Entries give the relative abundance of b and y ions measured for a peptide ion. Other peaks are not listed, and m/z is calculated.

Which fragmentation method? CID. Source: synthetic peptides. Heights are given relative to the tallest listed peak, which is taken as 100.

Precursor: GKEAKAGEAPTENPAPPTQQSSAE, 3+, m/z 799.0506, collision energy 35
306.130 1 y3
315.166 1 b3
386.203 2 b4
393.162 1 y4
421.722 2 b9(2+)
470.248 1 b10(2+)
514.298 1 b5
521.220 2 y5
585.293 5 b12(2+)
585.336 5 b6
642.315 8 b13(2+)
642.357 8 b7
649.279 1 y6
690.841 3 b14(2+)
726.360 100 b15(2+)
750.326 11 y7
771.400 2 b8
774.886 5 b16(2+)
823.413 1 b17(2+)
842.437 3 b9
847.379 3 y8
873.936 4 b18(2+)
937.966 9 b19(2+)
939.489 4 b10
944.432 53 y9
1001.995 12 b20(2+)
1005.474 1 y20(2+)
1015.469 1 y10
1040.993 1 y21(2+)
1045.511 10 b21(2+)
1089.027 13 b22(2+)
1105.514 1 y22(2+)
1112.522 6 y11
1124.546 14 b23(2+)
1169.562 1 y23(2+)
1169.580 1 b12
1226.565 4 y12
1283.623 1 b13
1355.607 1 y13
1451.713 1 b15
1456.655 1 y14
1553.708 2 y15
1624.745 1 y16
1810.809 1 y18

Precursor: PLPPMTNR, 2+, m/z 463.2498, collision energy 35
175.119 2 y1
211.144 6 b2
261.129 1 y4(2+)
289.162 1 y2
308.197 3 b3
309.655 1 y5(2+)
358.181 100 y6(2+)
390.210 20 y3
405.250 1 b4
414.723 1 y7(2+)
521.250 1 y4
536.290 1 b5
618.303 7 y5
637.338 1 b6
715.356 22 y6
751.381 1 b7
828.440 1 y7

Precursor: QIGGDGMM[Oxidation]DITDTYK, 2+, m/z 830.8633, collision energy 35
242.150 2 b2
299.171 2 b3
310.176 11 y2
356.193 2 b4
411.224 20 y3
428.208 1 y7(2+)
471.220 7 b5
501.726 3 y8(2+)
526.251 37 y4
528.241 2 b6
567.246 4 y9(2+)
595.757 4 y10(2+)
627.298 100 y5
653.271 8 y11(2+)
659.282 7 b7
681.781 11 y12(2+)
710.292 65 y13(2+)
740.383 26 y6
766.834 13 y14(2+)
806.317 5 b8
855.409 54 y7
921.344 5 b9
1002.445 64 y8
1034.428 8 b10
1133.485 14 y9
1135.476 5 b11
1190.507 69 y10
1250.503 7 b12
1305.534 7 y11
1351.550 3 b13
1362.555 6 y12
1419.577 53 y13
1514.614 4 b14
1532.661 1 y14

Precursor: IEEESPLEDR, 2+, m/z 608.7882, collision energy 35
175.119 2 y1
243.134 33 b2
290.146 21 y2
315.166 3 y5(2+)
358.682 3 y6(2+)
372.177 15 b3
419.188 9 y3
423.204 2 y7(2+)
487.725 7 y8(2+)
501.219 22 b4
532.273 4 y4
552.246 12 y9(2+)
588.251 18 b5
629.325 60 y5
685.304 2 b6
716.357 54 y6
798.388 5 b7
845.400 31 y7
927.431 6 b8
974.443 100 y8
1042.458 4 b9
1103.485 6 y9

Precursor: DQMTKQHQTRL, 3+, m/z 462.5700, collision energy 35
244.093 28 b2
259.158 2 y4(2+)
288.203 1 y2
327.688 10 y5(2+)
366.671 1 b6(2+)
375.133 5 b3
389.251 11 y3
391.717 3 y6(2+)
435.200 11 b7(2+)
455.764 11 y7(2+)
476.181 1 b4
499.230 7 b8(2+)
506.288 57 y8(2+)
517.309 17 y4
571.809 100 y9(2+)
604.276 1 b5
627.804 10 b10(2+)
635.838 2 y10(2+)
654.368 4 y5
732.334 1 b6
782.427 1 y6
869.393 2 b7
910.522 1 y7
1011.569 1 y8

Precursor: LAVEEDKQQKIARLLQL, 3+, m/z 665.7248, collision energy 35
260.160 2 y2
284.197 3 b3
357.237 1 y6(2+)
373.245 1 y3
393.206 1 b7(2+)
413.239 3 b4
457.235 1 b8(2+)
477.827 3 y8(2+)
486.329 1 y4
521.264 2 b9(2+)
541.856 4 y9(2+)
542.282 4 b5
585.312 12 b10(2+)
605.885 4 y10(2+)
641.854 6 b11(2+)
642.430 9 y5
657.309 8 b6
669.933 8 y11(2+)
677.372 2 b12(2+)
713.467 20 y6
727.446 12 y12(2+)
755.423 4 b13(2+)
785.404 3 b7
791.967 45 y13(2+)
811.965 8 b14(2+)
826.551 31 y7
856.489 85 y14(2+)
868.507 38 b15(2+)
906.023 100 y15(2+)
913.463 3 b8
932.536 35 b16(2+)
941.541 26 y16(2+)
954.646 5 y8
1041.521 6 b9
1082.704 3 y9
1169.616 1 b10
1210.763 1 y10
1338.858 1 y11
1353.737 1 b12
1453.885 1 y12
1509.838 1 b13